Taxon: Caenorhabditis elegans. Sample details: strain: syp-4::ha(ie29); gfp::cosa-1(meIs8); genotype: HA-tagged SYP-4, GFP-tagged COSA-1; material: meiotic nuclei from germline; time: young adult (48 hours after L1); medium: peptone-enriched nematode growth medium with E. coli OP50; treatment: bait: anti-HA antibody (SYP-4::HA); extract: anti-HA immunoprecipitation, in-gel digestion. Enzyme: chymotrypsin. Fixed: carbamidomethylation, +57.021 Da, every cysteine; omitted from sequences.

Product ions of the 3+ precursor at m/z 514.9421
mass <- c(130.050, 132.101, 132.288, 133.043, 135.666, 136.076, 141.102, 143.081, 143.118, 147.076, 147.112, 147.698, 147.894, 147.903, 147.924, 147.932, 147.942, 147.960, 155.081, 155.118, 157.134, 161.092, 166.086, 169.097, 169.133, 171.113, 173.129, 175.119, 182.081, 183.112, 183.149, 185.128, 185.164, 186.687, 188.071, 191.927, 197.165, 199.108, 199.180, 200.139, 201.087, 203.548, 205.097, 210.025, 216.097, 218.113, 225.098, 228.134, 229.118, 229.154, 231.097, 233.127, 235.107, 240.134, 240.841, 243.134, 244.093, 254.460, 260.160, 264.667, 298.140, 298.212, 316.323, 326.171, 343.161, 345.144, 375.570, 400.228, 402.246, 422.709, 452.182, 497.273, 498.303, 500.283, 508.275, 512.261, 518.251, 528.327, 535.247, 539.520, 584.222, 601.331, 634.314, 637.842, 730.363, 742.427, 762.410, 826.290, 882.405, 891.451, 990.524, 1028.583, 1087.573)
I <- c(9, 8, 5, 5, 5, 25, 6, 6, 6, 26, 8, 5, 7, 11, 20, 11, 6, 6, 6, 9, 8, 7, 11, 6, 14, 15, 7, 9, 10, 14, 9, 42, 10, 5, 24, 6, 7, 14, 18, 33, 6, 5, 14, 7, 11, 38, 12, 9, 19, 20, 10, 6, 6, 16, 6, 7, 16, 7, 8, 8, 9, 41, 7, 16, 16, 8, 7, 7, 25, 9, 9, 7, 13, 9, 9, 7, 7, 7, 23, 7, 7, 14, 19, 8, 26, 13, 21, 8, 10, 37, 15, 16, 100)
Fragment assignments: 175.119: y1, 535.247: y5, 634.314: y6, 762.410: y7, 891.451: y8, 990.524: y9, 1087.573: y10, 229.118: b2, 343.161: b3, 216.097: y4-NH3++, 326.171: internal-PVE
Candidate sequences:
  VENLPVEKVSSGER (prob. 99%)
Matched intensity: 23%
Backbone bonds with an ion: 9 of 13
Source protein: Probable GMP synthase [glutamine-hydrolyzing] (gmps-1, Q09580)
Residues: 47-60
Organism: Caenorhabditis elegans
Measured neutral mass: 1541.804 Da
Cleavage: one end was not made by the enzyme